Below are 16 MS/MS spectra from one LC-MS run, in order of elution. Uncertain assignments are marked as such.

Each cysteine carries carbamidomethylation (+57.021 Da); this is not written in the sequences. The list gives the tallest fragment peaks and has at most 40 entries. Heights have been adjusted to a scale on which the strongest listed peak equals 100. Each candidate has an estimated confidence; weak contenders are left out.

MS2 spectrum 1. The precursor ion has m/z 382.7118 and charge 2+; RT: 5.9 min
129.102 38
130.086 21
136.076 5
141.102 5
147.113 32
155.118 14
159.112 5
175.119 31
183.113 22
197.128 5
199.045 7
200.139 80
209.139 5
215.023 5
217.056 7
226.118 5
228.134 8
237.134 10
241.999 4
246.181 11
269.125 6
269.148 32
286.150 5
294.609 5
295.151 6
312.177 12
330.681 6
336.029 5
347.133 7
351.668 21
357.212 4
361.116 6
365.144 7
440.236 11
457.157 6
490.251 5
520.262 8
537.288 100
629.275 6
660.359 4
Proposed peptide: QVTSTTK
Confidence: 0.45
Assigned peaks:
129.10: y1-H2O
130.09: y1-NH3
147.11: y1
200.14: a2
228.13: b2
269.15: y5 2+
520.26: y5-NH3
537.29: y5

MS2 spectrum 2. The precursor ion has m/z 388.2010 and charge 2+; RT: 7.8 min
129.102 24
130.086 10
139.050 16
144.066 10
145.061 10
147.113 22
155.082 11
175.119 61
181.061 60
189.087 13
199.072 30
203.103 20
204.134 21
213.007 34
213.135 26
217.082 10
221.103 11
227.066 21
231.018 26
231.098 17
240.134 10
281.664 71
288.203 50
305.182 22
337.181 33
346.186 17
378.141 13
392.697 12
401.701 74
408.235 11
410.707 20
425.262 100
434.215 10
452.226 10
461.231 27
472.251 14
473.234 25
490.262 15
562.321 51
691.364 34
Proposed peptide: ENNITGK
Confidence: 0.55
Assigned peaks:
129.10: y1-H2O
130.09: y1-NH3
147.11: y1
204.13: y2
227.07: b2-NH3
305.18: y3

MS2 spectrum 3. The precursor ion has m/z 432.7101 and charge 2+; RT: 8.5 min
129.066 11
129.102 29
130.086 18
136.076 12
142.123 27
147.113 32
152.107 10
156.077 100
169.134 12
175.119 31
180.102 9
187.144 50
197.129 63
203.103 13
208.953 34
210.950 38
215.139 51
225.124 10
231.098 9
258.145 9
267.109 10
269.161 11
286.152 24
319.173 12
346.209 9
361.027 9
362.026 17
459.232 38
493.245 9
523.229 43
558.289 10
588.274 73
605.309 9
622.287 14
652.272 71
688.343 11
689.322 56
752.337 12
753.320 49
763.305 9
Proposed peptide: EIEM(ox)AQK
Confidence: 0.90
Assigned peaks:
129.10: y1-H2O
130.09: y1-NH3
147.11: y1
215.14: a2
225.12: b2-H2O
258.15: y2-NH3
346.21: y3
493.25: y4
558.29: y5-CH4SO
622.29: y5
Further peaks fit a co-eluting peptide: LTEGM(ox)SGR (2+, m/z 433.71): y1 175.12, y3 319.17, y5 523.23, y6 652.27, y7 753.32

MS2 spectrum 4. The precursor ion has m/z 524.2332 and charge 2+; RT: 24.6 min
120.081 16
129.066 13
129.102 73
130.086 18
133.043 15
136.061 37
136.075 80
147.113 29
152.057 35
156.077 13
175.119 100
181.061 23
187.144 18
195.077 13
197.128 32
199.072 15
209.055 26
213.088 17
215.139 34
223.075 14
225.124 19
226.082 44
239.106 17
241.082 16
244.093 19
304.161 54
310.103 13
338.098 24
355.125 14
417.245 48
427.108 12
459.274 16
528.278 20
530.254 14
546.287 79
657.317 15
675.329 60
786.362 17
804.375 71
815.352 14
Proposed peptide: ENEEELER
Confidence: 0.99
Assigned peaks:
175.12: y1
226.08: b2-H2O
244.09: b2
304.16: y2
355.13: b3-H2O
417.25: y3
528.28: y4-H2O
546.29: y4
657.32: y5-H2O
675.33: y5
786.36: y6-H2O
804.38: y6

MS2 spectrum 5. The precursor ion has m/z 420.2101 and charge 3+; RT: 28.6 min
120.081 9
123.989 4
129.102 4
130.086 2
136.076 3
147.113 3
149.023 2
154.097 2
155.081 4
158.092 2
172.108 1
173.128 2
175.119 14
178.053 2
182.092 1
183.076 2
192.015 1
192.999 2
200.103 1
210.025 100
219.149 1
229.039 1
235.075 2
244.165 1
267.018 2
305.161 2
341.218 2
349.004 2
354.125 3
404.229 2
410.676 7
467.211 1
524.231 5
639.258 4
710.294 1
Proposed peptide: FNISSHNQSPK
Confidence: 0.60
Assigned peaks:
120.08: immonium F
129.10: y1-H2O
130.09: y1-NH3
147.11: y1
244.17: y2

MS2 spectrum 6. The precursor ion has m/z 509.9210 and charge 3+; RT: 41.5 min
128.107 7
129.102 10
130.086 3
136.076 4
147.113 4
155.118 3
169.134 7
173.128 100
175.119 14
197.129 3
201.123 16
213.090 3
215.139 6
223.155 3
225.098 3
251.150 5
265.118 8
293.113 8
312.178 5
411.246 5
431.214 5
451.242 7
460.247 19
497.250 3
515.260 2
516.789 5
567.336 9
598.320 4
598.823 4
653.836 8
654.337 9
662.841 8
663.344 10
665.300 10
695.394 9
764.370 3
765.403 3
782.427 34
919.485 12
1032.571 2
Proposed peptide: LEEQLHNEM(ox)QLK
Confidence: 0.60
Assigned peaks:
129.10: y1-H2O
130.09: y1-NH3
147.11: y1
215.14: a2
Further peaks fit a co-eluting peptide: TVEYLHSQGVVHR (3+, m/z 508.94): y1 175.12, b2 201.12, y2 312.18, y3 411.25, y5 567.34, y6 695.39, y7 782.43, y8 919.49, y9 1032.57

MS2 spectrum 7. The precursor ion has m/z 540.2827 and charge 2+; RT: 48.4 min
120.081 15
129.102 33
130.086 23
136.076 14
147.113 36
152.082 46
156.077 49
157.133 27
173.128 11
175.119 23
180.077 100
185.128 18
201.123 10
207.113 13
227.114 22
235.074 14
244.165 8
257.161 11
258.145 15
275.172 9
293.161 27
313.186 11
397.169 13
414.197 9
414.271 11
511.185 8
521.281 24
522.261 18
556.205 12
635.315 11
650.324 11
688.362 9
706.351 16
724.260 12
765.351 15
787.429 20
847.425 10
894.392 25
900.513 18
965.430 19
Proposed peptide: LSQQM(ox)VMVK
Confidence: 0.45
Could also be: LSQQMVM(ox)VK 0.20; VTGGRNGYGAK 0.10
Assigned peaks, taking the likeliest candidate:
129.10: y1-H2O
130.09: y1-NH3
147.11: y1
173.13: a2
201.12: b2
Further peaks fit a co-eluting peptide: LAEDEAFQR (2+, m/z 539.76): y1 175.12, b2 185.13, y4 521.28, y5 650.32, y6 765.35, y7 894.39, y8 965.43

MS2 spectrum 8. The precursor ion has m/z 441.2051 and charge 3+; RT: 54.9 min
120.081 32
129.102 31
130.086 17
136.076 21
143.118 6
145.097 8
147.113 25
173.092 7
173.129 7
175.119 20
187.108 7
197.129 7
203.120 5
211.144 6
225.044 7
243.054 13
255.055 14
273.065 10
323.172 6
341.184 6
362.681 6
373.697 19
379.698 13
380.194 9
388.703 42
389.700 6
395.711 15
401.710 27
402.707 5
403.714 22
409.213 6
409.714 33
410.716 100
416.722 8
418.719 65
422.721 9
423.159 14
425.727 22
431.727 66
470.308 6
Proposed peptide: NCMVAHDFTVK
Confidence: 0.90
Assigned peaks:
120.08: immonium F
129.10: y1-H2O
130.09: y1-NH3
147.11: y1
373.70: y6 2+
409.21: y7 2+

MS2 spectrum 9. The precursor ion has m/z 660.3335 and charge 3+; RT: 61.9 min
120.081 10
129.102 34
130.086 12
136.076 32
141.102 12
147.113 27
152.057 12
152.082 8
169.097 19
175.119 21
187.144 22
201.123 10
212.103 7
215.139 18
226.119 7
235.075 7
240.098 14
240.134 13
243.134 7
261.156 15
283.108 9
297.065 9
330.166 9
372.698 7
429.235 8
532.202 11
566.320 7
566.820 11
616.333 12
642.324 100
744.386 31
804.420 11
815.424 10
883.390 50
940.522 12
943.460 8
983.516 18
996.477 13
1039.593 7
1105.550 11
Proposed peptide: QRPADAEDLPAAPGQSIDK
Confidence: 0.90
Assigned peaks:
129.10: y1-H2O
130.09: y1-NH3
147.11: y1
226.12: APG internal
240.13: PAA internal
372.70: y7 2+
744.39: y7
815.42: y8
883.39: b8
983.52: y10
996.48: b9

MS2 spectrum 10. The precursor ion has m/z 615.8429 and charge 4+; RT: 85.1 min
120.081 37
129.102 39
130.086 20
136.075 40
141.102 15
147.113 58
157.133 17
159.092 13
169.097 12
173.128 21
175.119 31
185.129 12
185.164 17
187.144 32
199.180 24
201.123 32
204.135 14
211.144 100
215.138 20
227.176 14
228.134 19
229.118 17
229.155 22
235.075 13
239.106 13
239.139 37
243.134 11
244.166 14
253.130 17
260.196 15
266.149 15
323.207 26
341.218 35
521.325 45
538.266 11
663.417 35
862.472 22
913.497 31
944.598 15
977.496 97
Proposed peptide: LLQEHLEEQEVAPPALPPKPPK
Confidence: 0.90
Assigned peaks:
129.10: y1-H2O
130.09: y1-NH3
147.11: y1
199.18: a2
227.18: b2
244.17: y2
266.15: APP internal
323.21: y3-H2O
341.22: y3
521.33: y10 2+
663.42: y6
944.60: y9

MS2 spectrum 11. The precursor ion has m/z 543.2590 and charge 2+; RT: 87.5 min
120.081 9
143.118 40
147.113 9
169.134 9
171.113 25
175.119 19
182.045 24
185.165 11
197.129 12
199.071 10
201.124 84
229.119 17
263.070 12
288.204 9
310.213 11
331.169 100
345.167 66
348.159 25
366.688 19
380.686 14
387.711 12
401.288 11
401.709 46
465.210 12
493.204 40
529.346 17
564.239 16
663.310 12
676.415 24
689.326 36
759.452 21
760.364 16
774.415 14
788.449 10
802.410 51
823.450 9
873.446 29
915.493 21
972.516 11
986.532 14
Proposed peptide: DM(ox)M(ox)FQLLR
Confidence: 0.90
Assigned peaks:
120.08: immonium F
175.12: y1
199.07: b2-CH4SO
263.07: b2
288.20: y2
401.29: y3
529.35: y4
676.42: y5
759.45: y6-CH4SO
823.45: y6

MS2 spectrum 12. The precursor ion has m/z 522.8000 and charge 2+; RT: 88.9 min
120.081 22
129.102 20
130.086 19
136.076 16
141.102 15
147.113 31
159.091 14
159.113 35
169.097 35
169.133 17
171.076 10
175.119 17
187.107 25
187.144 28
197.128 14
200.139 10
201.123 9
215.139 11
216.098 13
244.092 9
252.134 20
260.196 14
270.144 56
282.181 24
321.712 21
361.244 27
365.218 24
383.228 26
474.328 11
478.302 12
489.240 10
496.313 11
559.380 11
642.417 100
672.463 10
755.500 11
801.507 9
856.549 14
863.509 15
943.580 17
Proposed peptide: NEELSVLLK
Confidence: 0.90
Assigned peaks:
129.10: y1-H2O
130.09: y1-NH3
147.11: y1
216.10: a2
244.09: b2
260.20: y2
559.38: y5
672.46: y6
801.51: y7
Further peaks fit a co-eluting peptide: VSTLPAITLK (2+, m/z 521.83): b2 187.11, y3 361.24, y4 474.33, y6 642.42, y7 755.50, y8 856.55, y9 943.58

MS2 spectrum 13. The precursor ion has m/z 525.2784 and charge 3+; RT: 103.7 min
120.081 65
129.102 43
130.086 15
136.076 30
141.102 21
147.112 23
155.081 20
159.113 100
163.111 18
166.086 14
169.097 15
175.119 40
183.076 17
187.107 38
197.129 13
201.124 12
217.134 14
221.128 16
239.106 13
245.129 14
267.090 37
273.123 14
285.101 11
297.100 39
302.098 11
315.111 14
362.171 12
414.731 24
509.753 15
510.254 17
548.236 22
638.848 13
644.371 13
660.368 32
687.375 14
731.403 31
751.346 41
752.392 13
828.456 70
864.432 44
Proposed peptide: VFDADVVPASGELVR
Confidence: 0.90
Assigned peaks:
120.08: immonium F
175.12: y1
302.10: DAD internal
362.17: b3
414.73: y8 2+
548.24: b5
660.37: y6
731.40: y7
828.46: y8

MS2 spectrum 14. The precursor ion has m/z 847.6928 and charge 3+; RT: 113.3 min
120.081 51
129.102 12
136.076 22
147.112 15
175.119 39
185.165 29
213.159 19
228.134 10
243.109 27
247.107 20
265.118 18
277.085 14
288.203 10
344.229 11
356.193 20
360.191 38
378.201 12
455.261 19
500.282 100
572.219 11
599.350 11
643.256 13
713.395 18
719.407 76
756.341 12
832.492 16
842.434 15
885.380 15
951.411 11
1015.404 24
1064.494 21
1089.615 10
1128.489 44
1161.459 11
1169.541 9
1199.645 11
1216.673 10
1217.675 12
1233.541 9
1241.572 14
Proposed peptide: APESEELEM(ox)EFEDM(ox)ENVPLDR
Confidence: 0.99
Assigned peaks:
120.08: immonium F
175.12: y1
500.28: y4
572.22: PESEE internal
599.35: y5
643.26: b6
713.40: y6
756.34: b7
842.43: y7
885.38: b8
1161.46: b10
1169.54: y10-CH4SO
1233.54: y10
Further peaks fit a co-eluting peptide: YTIVQQQIPSFLQK (2+, m/z 846.97): y1 147.11, b2 265.12, b3 378.20, y6 719.41, y7 832.49, y10 1216.67

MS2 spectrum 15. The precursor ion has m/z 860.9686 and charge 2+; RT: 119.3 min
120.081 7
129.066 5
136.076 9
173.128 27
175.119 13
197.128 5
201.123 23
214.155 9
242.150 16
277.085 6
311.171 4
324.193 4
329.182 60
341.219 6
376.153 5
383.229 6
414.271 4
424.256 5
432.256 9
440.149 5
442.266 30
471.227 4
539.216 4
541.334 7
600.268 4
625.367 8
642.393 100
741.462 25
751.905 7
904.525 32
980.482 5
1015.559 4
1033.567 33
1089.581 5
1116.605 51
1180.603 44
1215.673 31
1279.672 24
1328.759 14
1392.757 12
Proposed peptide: SLQLVM(ox)EYVPLGSLR
Confidence: 0.99
Assigned peaks:
136.08: immonium Y
173.13: a2
175.12: y1
197.13: VP internal
201.12: b2
214.16: LQ-CO internal
242.15: LQ internal
277.09: M(ox)E internal
311.17: b3-H2O
329.18: b3
341.22: QLV internal
376.15: VM(ox)E internal
414.27: a4
424.26: b4-H2O
432.26: y4
440.15: M(ox)EY internal
442.27: b4
539.22: VM(ox)EY internal
541.33: b5
625.37: y6-NH3
642.39: y6
741.46: y7
751.91: y13-H2O 2+
904.53: y8
980.48: b8
1015.56: y9-H2O
1033.57: y9
1116.61: y10-CH4SO
1180.60: y10
1215.67: y11-CH4SO
1279.67: y11
1328.76: y12-CH4SO
1392.76: y12

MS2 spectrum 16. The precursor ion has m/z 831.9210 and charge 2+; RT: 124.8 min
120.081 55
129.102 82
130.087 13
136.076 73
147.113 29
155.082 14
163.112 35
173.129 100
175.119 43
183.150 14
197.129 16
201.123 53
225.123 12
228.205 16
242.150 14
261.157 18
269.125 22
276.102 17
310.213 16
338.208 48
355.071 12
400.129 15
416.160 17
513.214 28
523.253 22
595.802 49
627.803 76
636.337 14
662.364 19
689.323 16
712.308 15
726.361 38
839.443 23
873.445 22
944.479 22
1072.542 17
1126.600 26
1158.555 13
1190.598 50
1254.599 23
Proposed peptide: (pyro)-QLLAPGNM(ox)LGSFM(ox)IR
Confidence: 0.90
Assigned peaks:
120.08: immonium F
175.12: y1
197.13: a2
225.12: b2
269.13: PGN internal
310.21: a3
338.21: b3
416.16: PGNM(ox) internal
595.80: y11-CH4SO 2+
627.80: y11 2+
662.36: y6-CH4SO
726.36: y6
839.44: y7
1190.60: y11-CH4SO
1254.60: y11

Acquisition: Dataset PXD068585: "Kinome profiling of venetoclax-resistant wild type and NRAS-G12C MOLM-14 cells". The origin of the sample is Homo sapiens. Recorded for this sample: strain: MOLM-14; material: cells; genotype: NRAS G12C; extract: multiplexed kinase inhibitor bead enrichment. Enzyme: trypsin. The instrument was Q Exactive HF, and the fragmentation method was HCD.